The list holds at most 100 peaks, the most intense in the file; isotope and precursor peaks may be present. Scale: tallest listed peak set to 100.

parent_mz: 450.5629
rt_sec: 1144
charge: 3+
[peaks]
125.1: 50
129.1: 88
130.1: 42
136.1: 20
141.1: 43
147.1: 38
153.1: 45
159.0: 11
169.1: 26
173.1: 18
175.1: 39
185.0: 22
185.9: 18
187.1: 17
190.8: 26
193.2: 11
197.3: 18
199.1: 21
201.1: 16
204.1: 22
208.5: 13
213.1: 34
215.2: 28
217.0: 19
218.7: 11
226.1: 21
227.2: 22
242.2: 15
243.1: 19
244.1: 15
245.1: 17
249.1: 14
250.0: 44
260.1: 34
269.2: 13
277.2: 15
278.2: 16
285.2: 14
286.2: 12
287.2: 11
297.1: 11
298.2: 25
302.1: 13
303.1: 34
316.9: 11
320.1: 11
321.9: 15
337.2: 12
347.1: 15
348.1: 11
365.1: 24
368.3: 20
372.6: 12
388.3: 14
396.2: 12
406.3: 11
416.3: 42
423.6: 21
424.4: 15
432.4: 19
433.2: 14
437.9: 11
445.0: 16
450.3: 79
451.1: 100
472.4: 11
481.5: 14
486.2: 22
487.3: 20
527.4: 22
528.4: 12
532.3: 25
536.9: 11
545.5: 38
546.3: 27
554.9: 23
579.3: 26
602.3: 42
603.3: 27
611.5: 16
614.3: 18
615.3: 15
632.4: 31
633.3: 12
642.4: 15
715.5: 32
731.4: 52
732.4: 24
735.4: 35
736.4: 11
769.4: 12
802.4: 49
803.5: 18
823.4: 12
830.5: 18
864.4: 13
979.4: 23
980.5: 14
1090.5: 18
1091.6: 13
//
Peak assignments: y1 at 175.1, b2 at 242.2, y2-H2O at 285.2, y2 at 303.1, y5^2 at 316.9, y6^2 at 368.3, y3 at 416.3, b4 at 486.2, y4 at 545.5, y9^2 at 554.9, y10^2 at 611.5, y5 at 632.4, y5 iso1 at 633.3, y6 at 735.4, y6 iso1 at 736.4, y7 at 864.4, y8 at 979.4, y8 iso1 at 980.5
Candidates:
1. KLEDECSELKR	very strong, 99%
Intensity explained: 18%
Cleavages seen: 10 of 10
From protein: Myosin-7 (Myh7, Q91Z83)
Location: 942-952
Stretches of unproven order: none

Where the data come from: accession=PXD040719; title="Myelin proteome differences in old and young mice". Organism of origin: Mus musculus. Conditions of this sample: strain: C57BL/6J; material: sciatic nerve myelin fraction (pooled nerves); extract: myelin isolated by sucrose gradient ultracentrifugation. enzyme=trypsin. Acquired on Orbitrap Fusion Lumos with HCD. Low-resolution MS/MS; allow 0.5 m/z on fragment masses.